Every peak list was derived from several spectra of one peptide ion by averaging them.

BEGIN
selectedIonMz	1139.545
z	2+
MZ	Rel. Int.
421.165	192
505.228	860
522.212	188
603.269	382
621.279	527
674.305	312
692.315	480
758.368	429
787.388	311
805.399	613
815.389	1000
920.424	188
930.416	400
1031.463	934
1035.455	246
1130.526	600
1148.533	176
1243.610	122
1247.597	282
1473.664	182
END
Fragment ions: y5 = 505.228; y8 +PGV = 758.368; y9 +G = 815.389; y10 +D = 930.416; y11 +T = 1031.463; y12 +V = 1130.526; y13 +L = 1243.610; y15 +DD = 1473.664; b4 = 421.165; b5 +T = 522.212; b6 +V = 621.279; b7 +A = 692.315; b8 +I = 805.399; b9 +D = 920.424; b10 +D = 1035.455; b11 +L = 1148.533; b12 +V = 1247.597; b6-H2O = 603.269; b7-H2O = 674.305; b8-H2O = 787.388
Call: TFGDTVAIDDLVTDGPGVGADSR
Estimated confidence: very strong, 99%
Molecular formula: C96H152N26O38 | Calculated monoisotopic mass: 2277.0761 Da | Intensity explained: 100% | Bond coverage: 13 of 22

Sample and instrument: Source species: Zea mays. Ions fragmented via CID.